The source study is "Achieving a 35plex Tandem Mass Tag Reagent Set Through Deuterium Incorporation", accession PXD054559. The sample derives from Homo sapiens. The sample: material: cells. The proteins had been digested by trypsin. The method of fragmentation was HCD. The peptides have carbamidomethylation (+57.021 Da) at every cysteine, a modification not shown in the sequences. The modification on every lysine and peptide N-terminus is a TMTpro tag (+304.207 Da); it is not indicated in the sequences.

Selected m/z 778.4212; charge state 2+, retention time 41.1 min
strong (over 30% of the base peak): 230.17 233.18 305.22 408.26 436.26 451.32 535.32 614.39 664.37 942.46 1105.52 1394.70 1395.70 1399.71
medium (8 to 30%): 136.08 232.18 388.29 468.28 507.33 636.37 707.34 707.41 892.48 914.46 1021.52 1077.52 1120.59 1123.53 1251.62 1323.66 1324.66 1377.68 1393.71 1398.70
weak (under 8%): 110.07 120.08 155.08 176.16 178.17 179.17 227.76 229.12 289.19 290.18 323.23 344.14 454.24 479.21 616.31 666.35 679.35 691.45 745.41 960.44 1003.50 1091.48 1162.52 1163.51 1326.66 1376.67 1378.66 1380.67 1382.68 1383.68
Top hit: MVEDYYK (very high)
Modifications: only the fixed ones; Precursor error: +1.9 ppm; Share of listed intensity explained: 54%; Cleavages seen: 5 of 6; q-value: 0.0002; Protein: Plexin-B2 (PLXNB2, O15031); Taxon: Homo sapiens; Precursor neutral mass: 1554.828 Da; Stretches of unproven order: D4-Y5
Interpreted peaks:
- immonium Y, 136.08
- internal VE, 229.12
- cleaved tag, 305.22
- internal VED, 344.14
- a1, 408.26
- b1, 436.26
- y1, 451.32
- a2, 507.33
- b2, 535.32
- y2, 614.39
- a3, 636.37
- b3, 664.37
- y4, 892.48
- a5, 914.46
- b5, 942.46
- y5, 1021.52
- a6, 1077.52
- b6, 1105.52
- y6, 1120.59